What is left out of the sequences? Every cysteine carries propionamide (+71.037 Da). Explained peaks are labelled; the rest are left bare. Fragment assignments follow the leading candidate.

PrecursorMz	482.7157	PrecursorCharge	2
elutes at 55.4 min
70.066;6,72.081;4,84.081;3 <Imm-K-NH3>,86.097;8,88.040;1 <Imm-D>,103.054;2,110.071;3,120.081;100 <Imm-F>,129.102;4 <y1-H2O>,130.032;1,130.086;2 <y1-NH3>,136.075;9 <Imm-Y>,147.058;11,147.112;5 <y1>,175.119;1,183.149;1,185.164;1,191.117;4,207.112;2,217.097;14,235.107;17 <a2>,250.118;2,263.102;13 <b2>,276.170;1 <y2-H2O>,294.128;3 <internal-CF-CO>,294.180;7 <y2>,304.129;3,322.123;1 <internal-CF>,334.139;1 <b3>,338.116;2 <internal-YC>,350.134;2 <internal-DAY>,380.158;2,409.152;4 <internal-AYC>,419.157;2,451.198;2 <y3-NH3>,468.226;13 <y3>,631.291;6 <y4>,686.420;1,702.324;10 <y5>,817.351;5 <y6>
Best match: FDAYCFK
Est. probability: 0.99
Formula: C46H61N9O12S
Error: +0.8 ppm
Share of listed intensity explained: 76%
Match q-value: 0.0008
Taxon: Homo sapiens
Stretches of unproven order: none

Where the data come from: Biological source: Homo sapiens. The sample: material: brain tissue, Brodmann area 39; extract: sarkosyl-insoluble fraction; clinical group: progressive supranuclear palsy. Digested with trypsin. The measurements used Q Exactive HF as the mass spectrometer and HCD for fragmentation.